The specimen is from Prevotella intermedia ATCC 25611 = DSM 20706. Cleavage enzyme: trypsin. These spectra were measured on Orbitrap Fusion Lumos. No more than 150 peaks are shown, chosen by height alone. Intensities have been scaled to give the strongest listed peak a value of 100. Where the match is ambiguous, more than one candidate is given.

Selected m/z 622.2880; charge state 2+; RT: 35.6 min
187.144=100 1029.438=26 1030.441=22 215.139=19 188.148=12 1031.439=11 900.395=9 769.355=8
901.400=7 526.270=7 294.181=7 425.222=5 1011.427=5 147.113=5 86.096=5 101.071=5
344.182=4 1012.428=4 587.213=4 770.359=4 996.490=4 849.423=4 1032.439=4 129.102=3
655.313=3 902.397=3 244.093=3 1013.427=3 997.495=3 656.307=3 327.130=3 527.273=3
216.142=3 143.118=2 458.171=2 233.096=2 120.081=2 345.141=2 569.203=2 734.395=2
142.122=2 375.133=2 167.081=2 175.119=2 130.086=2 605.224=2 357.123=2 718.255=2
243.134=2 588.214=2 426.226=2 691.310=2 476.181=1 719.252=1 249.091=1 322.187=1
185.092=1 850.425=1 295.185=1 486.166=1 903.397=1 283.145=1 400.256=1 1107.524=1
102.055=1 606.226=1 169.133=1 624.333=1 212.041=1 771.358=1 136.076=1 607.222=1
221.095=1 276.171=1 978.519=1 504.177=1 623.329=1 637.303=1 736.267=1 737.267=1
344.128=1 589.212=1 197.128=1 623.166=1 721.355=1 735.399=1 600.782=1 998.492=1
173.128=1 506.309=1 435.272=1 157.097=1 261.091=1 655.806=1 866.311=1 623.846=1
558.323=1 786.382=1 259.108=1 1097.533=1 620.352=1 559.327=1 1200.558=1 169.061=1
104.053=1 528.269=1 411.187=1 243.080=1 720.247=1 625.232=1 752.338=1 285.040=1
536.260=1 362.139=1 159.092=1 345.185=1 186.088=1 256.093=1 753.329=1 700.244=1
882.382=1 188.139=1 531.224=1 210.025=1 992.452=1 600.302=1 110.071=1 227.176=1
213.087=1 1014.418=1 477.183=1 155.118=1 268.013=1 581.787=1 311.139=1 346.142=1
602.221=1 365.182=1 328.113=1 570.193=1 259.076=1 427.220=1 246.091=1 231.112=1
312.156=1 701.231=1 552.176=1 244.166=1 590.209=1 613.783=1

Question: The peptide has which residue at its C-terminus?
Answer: K (lysine).

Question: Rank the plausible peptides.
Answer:
#1 TIEMNETMFK, 99%

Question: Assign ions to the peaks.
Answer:
  86.096 Imm-L/I
  102.055 Imm-E
  104.053 Imm-M
  120.081 Imm-F
  129.102 y1-H2O
  130.086 y1-NH3
  147.113 y1
  187.144 a2
  188.148 a2 iso1
  197.128 b2-H2O
  215.139 b2
  216.142 b2 iso1
  233.096 int TM
  243.080 int EM-H2O
  243.134 int IE
  244.093 int NE
  246.091 int MN
  261.091 int EM
  276.171 y2-H2O
  294.181 y2
  295.185 y2 iso1
  327.130 int NET-H2O
  344.128 int ETM-H2O
  344.182 b3
  345.141 int NET
  345.185 b3 iso1
  346.142 int NET iso1
  357.123 int EMN-H2O
  362.139 int ETM
  375.133 int EMN
  425.222 y3
  426.226 y3 iso1
  476.181 int MNET
  477.183 int MNET iso1
  504.177 int EMNE
  526.270 y4
  527.273 y4 iso1
  637.303 y5-H2O
  655.313 y5
  769.355 y6
  770.359 y6 iso1
  771.358 y6 iso2
  882.382 y7-H2O
  900.395 y7
  901.400 y7 iso1
  902.397 y7 iso2
  903.397 y7 iso3
  1011.427 y8-H2O
  1012.428 y8-H2O iso1
  1013.427 y8-H2O iso2
  1029.438 y8
  1030.441 y8 iso1
  1031.439 y8 iso2
  1032.439 y8 iso3
Probably co-isolated: M(ox)TFDNNALFR (2+, m/z 622.79): y1 175.119, b2 249.091, y2 322.187, y3 435.272, y4 506.309, y5 620.352, b5 625.232, y6 734.395, y7 849.423, y8 996.490, y9 1097.533